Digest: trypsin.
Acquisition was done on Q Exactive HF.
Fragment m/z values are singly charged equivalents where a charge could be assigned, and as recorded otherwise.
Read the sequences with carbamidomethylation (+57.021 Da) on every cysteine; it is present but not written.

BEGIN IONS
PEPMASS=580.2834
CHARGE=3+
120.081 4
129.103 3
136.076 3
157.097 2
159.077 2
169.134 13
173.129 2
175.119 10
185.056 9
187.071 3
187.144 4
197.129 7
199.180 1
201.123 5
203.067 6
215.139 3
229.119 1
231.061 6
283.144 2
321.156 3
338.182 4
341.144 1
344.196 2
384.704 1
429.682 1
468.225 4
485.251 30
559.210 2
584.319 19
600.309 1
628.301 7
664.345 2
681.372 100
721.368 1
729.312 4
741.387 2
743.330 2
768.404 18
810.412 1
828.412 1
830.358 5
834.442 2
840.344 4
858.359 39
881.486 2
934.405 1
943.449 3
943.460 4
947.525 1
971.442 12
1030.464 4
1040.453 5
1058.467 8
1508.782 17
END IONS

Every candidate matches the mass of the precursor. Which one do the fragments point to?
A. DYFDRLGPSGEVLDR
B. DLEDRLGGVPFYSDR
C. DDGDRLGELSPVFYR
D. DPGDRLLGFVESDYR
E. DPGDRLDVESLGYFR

C; DDGDRLGELSPVFYR.

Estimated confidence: very high
Annotation:
m/z 175.119: y1+
m/z 338.182: y2+
m/z 485.251: y3+
m/z 584.319: y4+
m/z 681.372: y5+
m/z 768.404: y6+
m/z 384.704: y6++
m/z 881.486: y7+
m/z 1508.782: y13+
m/z 231.061: b2+
m/z 559.210: b5+
m/z 729.312: b7+
m/z 858.359: b8+
m/z 429.682: b8++
m/z 971.442: b9+
m/z 1058.467: b10+
m/z 321.156: y2-NH3+
m/z 468.225: y3-NH3+
m/z 664.345: y5-NH3+
m/z 840.344: b8-H2O+
m/z 1040.453: b10-H2O+
m/z 203.067: a2+
m/z 830.358: a8+
m/z 943.449: a9+
m/z 159.077: GE-CO internal
m/z 169.134: PV-CO internal
m/z 173.129: LS-CO internal
m/z 187.071: GE internal
m/z 197.129: PV internal
m/z 201.123: LS internal
m/z 344.196: PVF internal
m/z 120.081: imm. F
m/z 136.076: imm. Y